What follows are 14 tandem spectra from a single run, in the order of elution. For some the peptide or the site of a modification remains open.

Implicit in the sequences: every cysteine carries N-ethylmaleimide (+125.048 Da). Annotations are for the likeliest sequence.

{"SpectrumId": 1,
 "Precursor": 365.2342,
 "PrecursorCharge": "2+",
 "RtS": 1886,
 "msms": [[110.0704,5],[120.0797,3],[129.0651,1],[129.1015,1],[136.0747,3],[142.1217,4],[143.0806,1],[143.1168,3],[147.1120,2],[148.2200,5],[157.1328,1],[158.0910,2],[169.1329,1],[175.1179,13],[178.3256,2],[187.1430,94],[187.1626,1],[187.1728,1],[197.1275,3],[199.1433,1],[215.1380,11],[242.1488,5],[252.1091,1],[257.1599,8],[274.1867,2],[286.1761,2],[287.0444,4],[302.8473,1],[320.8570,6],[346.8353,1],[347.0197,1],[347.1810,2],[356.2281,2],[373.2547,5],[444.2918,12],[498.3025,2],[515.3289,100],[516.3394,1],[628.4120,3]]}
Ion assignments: 143.0806 (int. AA) | 158.0910 (y1-17) | 175.1179 (y1) | 187.1430 (a2) | 197.1275 (b2-18) | 199.1433 (int. VV) | 215.1380 (b2) | 242.1488 (int. AAV) | 257.1599 (y2-17) | 274.1867 (y2) | 286.1761 (b3) | 356.2281 (parent-18^2+) | 373.2547 (y3) | 444.2918 (y4) | 498.3025 (y5-17) | 515.3289 (y5) | 628.4120 (y6)
Ranked matches:
#1 TIAAVVR	50%
#2 TLAAVVR	50%
I/L variants: identical fragment masses.

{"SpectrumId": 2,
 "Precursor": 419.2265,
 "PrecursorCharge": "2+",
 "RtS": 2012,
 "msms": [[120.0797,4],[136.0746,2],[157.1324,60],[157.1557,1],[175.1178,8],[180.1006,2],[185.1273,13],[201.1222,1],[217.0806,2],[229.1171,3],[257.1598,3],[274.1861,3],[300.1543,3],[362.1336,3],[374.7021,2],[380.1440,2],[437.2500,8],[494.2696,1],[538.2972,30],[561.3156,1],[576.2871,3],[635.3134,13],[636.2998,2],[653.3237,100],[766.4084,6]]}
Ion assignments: 136.0746 (Y immonium) | 157.1324 (a2) | 175.1178 (y1) | 185.1273 (b2) | 201.1222 (int. ID-28) | 229.1171 (int. ID) | 300.1543 (b3) | 374.7021 (y6-18^2+) | 538.2972 (y4) | 635.3134 (y5-18) | 636.2998 (y5-17) | 653.3237 (y5) | 766.4084 (y6)
Ranked matches:
#1 AIDSYIR	45%
#2 ALDSYIR	25%
I/L variants: identical fragment masses.

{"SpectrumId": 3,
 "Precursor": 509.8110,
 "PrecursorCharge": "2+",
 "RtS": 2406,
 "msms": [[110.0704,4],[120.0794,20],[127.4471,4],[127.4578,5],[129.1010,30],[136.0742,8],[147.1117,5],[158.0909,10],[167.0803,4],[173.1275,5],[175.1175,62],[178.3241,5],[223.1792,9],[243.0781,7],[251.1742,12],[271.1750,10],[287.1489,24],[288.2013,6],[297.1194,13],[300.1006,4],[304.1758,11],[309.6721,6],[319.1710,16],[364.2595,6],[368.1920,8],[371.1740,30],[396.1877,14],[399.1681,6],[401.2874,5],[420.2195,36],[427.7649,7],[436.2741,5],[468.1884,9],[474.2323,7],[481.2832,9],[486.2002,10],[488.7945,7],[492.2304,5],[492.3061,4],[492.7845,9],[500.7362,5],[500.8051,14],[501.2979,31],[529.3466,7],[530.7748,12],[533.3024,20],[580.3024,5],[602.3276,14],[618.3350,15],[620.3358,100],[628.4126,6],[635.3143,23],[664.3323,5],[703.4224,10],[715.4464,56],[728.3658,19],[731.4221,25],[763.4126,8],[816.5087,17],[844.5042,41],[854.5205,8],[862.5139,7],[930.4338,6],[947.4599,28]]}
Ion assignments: 120.0794 (F immonium) | 158.0909 (y1-17) | 175.1175 (y1) | 271.1750 (y2-17) | 287.1489 (b2-17) | 288.2013 (y2) | 304.1758 (b2) | 309.6721 (b5^2+) | 401.2874 (y3) | 427.7649 (y7-17^2+) | 436.2741 (y7^2+) | 500.8051 (parent-18^2+) | 501.2979 (parent-17^2+) | 529.3466 (y4) | 618.3350 (b5) | 628.4126 (y5) | 703.4224 (a6) | 715.4464 (y6) | 731.4221 (b6) | 816.5087 (a7) | 844.5042 (b7) | 854.5205 (y7-17)
Ranked matches:
#1 FRSVQILR	98%
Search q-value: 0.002; Order not fixed by the main ion series: none

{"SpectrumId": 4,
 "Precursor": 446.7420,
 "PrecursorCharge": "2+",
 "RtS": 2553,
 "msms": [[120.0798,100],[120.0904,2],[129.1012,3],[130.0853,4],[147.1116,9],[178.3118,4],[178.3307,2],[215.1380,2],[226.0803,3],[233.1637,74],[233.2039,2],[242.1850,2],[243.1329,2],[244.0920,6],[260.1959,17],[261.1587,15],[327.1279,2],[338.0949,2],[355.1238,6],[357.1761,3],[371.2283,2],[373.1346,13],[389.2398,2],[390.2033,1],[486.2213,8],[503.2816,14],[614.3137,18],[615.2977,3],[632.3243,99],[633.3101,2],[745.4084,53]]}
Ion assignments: 120.0798 (F immonium) | 129.1012 (y1-18) | 130.0853 (y1-17) | 147.1116 (y1) | 215.1380 (int. LE-28) | 226.0803 (int. EN-18) | 233.1637 (a2) | 242.1850 (y2-18) | 243.1329 (int. LE) | 244.0920 (int. EN) | 260.1959 (y2) | 261.1587 (b2) | 355.1238 (int. ENE-18) | 357.1761 (int. LEN) | 371.2283 (y3-18) | 373.1346 (int. ENE) | 389.2398 (y3) | 390.2033 (b3) | 486.2213 (int. LENE) | 503.2816 (y4) | 614.3137 (y5-18) | 615.2977 (y5-17) | 632.3243 (y5) | 745.4084 (y6)
Ranked matches:
#1 FLENEIK	98%
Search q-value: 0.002; Order not fixed by the main ion series: none

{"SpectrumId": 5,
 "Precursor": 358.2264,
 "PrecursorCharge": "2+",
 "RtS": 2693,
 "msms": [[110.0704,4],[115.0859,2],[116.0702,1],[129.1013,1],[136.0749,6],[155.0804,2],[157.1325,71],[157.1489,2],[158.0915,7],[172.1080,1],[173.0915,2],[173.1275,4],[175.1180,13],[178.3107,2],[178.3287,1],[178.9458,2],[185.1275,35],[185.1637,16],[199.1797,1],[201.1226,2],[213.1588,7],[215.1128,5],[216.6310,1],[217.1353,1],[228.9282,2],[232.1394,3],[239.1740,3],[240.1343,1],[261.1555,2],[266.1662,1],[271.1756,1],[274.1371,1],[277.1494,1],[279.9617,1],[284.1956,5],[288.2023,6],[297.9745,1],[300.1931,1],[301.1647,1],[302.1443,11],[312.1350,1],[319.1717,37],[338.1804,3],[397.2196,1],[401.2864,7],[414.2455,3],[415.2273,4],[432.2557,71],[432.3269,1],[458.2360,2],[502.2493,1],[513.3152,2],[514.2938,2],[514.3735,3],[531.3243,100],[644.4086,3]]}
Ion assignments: 157.1325 (a2) | 158.0915 (y1-17) | 175.1180 (y1) | 185.1275 (b2) | 185.1637 (int. IV-28) | 213.1588 (int. IV) | 216.6310 (y4^2+) | 266.1662 (y5^2+) | 271.1756 (y2-17) | 284.1956 (b3) | 288.2023 (y2) | 300.1931 (int. IVS) | 414.2455 (y4-18) | 415.2273 (y4-17) | 432.2557 (y4) | 513.3152 (y5-18) | 514.2938 (y5-17) | 531.3243 (y5) | 644.4086 (y6)
Ranked matches:
#1 AIVSGLR	65%

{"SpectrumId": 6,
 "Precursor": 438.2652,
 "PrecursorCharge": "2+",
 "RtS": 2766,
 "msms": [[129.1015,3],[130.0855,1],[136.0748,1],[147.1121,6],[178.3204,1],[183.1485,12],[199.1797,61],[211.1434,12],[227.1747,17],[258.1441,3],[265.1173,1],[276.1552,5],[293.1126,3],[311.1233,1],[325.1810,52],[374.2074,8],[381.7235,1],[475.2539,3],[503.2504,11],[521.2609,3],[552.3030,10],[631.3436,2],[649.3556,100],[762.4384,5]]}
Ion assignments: 129.1015 (y1-18) | 130.0855 (y1-17) | 136.0748 (Y immonium) | 147.1121 (y1) | 183.1485 (int. LP-28) | 199.1797 (a2) | 211.1434 (int. LP) | 227.1747 (b2) | 258.1441 (y2-18) | 265.1173 (int. YE-28) | 276.1552 (y2) | 293.1126 (int. YE) | 325.1810 (y5^2+) | 374.2074 (int. PIY) | 381.7235 (y6^2+) | 503.2504 (int. PIYE) | 552.3030 (y4) | 631.3436 (y5-18) | 649.3556 (y5) | 762.4384 (y6)
Ranked matches:
#1 ILPIYEK	70%
#2 IIPLYEK	10%
I/L variants: identical fragment masses.

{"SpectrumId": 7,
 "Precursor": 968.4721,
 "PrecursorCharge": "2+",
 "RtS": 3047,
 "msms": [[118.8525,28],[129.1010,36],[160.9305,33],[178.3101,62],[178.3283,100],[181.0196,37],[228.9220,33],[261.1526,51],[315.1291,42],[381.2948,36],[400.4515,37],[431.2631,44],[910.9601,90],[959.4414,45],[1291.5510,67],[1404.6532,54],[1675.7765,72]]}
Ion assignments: 129.1010 (y1-18) | 261.1526 (y2) | 315.1291 (b3) | 431.2631 (y4) | 910.9601 (y16^2+) | 1291.5510 (b11) | 1404.6532 (b12) | 1675.7765 (b15)
Ranked matches:
#1 DQALNERDYGELTGLNK	90%
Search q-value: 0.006; Order not fixed by the main ion series: Q2-A3, L4-E11, G14-L15, N16-K17

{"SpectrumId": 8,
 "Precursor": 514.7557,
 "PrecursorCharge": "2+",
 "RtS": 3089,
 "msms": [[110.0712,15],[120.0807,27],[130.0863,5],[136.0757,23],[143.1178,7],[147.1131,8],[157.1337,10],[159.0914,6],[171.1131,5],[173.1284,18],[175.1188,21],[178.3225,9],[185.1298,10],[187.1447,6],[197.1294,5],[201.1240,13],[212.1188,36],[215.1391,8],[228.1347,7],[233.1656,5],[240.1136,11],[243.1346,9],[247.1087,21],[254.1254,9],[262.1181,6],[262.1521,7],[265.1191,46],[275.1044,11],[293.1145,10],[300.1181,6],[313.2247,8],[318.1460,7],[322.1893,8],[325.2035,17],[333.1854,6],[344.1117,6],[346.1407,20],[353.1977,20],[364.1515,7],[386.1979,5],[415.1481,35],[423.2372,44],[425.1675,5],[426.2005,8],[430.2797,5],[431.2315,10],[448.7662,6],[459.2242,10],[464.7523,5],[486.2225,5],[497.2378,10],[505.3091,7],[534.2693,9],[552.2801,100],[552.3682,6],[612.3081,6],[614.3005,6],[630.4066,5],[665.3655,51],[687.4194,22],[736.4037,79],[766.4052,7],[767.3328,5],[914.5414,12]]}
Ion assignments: 120.0807 (F immonium) | 136.0757 (Y immonium) | 157.1337 (int. AL-28) | 175.1188 (y1) | 185.1298 (int. AL) | 215.1391 (int. LE-28) | 243.1346 (int. LE) | 265.1191 (a2) | 275.1044 (b2-18) | 293.1145 (b2) | 322.1893 (y2) | 333.1854 (y5^2+) | 346.1407 (b3-18) | 364.1515 (b3) | 423.2372 (y3) | 459.2242 (b4-18) | 534.2693 (y4-18) | 552.2801 (y4) | 665.3655 (y5) | 736.4037 (y6)
Ranked matches:
#1 EYALETFR	95%
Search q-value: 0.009; Order not fixed by the main ion series: E1-Y2

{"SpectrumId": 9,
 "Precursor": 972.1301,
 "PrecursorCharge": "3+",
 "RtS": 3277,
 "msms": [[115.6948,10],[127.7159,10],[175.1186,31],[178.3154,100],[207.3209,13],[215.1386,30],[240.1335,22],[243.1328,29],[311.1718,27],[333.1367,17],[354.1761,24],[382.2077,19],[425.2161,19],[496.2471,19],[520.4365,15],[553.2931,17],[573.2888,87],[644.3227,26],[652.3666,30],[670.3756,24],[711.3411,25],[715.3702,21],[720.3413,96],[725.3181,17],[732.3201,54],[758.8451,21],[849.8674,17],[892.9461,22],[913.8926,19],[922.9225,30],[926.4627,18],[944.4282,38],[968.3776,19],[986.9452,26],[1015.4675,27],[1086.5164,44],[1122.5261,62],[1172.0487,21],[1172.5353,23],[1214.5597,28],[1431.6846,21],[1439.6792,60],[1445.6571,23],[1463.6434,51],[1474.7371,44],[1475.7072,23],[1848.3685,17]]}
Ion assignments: none made
Ranked matches: unidentified

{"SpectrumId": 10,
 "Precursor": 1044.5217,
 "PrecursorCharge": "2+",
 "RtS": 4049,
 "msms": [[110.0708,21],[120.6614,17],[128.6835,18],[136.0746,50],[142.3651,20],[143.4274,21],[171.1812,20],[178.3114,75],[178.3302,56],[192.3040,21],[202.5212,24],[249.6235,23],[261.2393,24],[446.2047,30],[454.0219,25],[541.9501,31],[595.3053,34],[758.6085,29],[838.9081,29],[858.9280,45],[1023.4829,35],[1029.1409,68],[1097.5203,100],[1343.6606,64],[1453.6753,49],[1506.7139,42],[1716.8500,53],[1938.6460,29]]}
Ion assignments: none made
Ranked matches: unidentified

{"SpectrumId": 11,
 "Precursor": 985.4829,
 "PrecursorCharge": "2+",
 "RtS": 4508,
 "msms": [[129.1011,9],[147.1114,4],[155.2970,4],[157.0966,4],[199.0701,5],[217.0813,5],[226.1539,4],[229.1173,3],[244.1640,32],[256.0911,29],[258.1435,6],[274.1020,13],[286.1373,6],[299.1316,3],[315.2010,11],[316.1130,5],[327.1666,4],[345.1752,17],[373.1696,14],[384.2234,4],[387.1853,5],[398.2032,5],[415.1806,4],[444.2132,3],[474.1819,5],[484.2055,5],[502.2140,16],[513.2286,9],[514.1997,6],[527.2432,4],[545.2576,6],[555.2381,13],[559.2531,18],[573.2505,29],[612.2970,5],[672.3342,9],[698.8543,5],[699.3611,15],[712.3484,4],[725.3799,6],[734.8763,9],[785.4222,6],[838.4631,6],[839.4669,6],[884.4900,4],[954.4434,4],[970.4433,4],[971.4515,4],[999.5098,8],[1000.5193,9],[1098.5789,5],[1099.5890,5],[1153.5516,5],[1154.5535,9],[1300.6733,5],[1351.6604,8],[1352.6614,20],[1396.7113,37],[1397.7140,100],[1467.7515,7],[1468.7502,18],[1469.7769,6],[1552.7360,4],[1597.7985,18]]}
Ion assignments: none made
Ranked matches: no confident match

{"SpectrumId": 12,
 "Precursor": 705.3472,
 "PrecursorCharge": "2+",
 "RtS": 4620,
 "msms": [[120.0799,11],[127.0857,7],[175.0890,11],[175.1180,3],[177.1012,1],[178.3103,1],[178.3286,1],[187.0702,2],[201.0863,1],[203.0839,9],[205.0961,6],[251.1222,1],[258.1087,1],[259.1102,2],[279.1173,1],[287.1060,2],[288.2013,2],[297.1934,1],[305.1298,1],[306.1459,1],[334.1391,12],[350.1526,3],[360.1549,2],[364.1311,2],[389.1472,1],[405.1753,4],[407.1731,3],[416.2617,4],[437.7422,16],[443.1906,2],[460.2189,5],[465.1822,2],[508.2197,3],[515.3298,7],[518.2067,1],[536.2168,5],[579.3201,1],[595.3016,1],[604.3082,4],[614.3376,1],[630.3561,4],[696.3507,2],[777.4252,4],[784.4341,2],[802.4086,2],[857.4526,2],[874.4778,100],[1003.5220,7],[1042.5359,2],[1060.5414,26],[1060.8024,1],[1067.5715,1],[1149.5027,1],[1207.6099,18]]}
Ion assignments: none made
Ranked matches: not identified

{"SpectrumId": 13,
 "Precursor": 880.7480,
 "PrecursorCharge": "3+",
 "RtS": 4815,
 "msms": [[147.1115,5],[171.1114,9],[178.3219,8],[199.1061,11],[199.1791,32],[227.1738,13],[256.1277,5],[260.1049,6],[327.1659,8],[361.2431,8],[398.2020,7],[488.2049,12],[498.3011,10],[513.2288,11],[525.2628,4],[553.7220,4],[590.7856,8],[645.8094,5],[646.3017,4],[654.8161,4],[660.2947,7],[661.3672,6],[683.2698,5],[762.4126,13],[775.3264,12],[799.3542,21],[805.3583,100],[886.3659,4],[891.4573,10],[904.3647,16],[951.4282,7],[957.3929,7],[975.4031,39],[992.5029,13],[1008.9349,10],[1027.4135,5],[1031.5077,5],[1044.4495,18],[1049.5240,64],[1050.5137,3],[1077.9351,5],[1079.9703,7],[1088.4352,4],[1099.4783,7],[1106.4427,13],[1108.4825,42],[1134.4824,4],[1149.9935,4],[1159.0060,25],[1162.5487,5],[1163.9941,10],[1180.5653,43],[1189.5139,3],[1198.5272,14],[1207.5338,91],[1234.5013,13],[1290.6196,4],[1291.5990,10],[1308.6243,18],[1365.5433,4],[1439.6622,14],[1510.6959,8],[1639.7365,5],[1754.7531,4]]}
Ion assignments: none made
Ranked matches: not identified

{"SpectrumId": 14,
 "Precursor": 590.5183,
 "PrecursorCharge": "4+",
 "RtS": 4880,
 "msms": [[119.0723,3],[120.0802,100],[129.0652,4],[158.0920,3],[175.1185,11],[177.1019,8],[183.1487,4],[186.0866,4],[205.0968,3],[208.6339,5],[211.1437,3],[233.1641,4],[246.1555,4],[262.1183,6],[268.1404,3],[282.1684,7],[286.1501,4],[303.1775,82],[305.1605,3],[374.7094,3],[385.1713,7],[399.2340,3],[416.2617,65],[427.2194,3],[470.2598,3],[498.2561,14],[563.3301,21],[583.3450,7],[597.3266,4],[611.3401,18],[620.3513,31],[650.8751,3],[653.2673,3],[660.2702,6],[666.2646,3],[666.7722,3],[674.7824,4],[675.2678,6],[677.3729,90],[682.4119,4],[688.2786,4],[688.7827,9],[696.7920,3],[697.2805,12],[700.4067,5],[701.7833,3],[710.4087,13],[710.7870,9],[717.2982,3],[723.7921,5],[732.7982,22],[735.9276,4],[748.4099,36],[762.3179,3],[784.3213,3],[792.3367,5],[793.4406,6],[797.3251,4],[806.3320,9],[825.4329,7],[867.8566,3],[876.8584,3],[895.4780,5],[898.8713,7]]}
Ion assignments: none made
Ranked matches: unknown

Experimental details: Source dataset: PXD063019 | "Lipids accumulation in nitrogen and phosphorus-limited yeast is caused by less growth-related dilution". Organisms in this study: Yarrowia lipolytica and Rhodotorula toruloides. Conditions of this sample: strain: IFO0880; material: cells; method: label-free data-dependent acquisition, Orbitrap Fusion Lumos. The proteins had been digested by trypsin. Fragmentation used: HCD.